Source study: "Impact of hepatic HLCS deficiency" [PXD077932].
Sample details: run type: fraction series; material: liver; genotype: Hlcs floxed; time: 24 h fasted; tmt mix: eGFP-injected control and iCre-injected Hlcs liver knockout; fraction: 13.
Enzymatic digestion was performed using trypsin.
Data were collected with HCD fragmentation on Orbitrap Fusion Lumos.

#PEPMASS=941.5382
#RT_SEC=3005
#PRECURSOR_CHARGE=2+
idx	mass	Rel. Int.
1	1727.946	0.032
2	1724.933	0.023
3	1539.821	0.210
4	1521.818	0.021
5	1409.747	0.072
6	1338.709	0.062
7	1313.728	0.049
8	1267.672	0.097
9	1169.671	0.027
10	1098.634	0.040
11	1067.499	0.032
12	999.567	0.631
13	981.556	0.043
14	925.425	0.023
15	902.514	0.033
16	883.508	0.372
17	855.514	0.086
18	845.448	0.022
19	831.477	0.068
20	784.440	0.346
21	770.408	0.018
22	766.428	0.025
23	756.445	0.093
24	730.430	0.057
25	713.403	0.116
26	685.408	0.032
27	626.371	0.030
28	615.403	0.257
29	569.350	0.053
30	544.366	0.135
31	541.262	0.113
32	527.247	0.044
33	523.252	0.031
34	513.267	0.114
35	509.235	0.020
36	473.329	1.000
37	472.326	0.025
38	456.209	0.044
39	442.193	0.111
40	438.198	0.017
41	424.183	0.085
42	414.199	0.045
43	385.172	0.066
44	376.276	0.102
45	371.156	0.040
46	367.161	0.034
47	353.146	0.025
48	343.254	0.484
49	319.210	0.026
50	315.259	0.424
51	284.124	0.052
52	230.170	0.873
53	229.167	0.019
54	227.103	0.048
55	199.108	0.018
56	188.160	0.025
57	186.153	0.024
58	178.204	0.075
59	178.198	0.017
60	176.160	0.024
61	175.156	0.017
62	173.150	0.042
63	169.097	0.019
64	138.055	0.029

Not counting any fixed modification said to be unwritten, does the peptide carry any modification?
Yes. What should be reported: a TMT 6/10/11-plex tag on the N-terminus and a TMT 6/10/11-plex tag on K15.

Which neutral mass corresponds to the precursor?
In daltons, 1881.062, from (m/z − 1.00728) × 2.

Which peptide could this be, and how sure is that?
(+229.16)-IPEGSAVPATDAAPK(+229.16), 0.99

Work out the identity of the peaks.
473.33 → y2
230.17 → tag ion
999.57 → y8
343.25 → b1
315.26 → a1
883.51 → b7
784.44 → b6
615.40 → y4
1539.82 → y14
544.37 → y3
713.40 → b5
541.26 → internal PEGSAV
442.19 → internal PEGSA
376.28 → y1
1267.67 → b11
756.45 → a6
855.51 → a7
1409.75 → b13
831.48 → y6
385.17 → internal PATD
1338.71 → b12
730.43 → y5
569.35 → b3
284.12 → internal PEG
1313.73 → y12
227.10 → internal PE
456.21 → internal PATDA
527.25 → internal PATDAA
981.56 → y8-H2O
371.16 → internal PEGS
1098.63 → y9
902.51 → y7
685.41 → a5
626.37 → b4
1169.67 → y10
766.43 → b6-H2O
1521.82 → y14-H2O
169.10 → internal PA
199.11 → internal PE-CO
770.41 → y14²⁺

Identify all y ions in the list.
y1, y2, y3, y4, y5, y6, y7, y8, y9, y10, y12 and y14.

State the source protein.
Septin-9 (Septin9, Q80UG5), residues 173 to 187.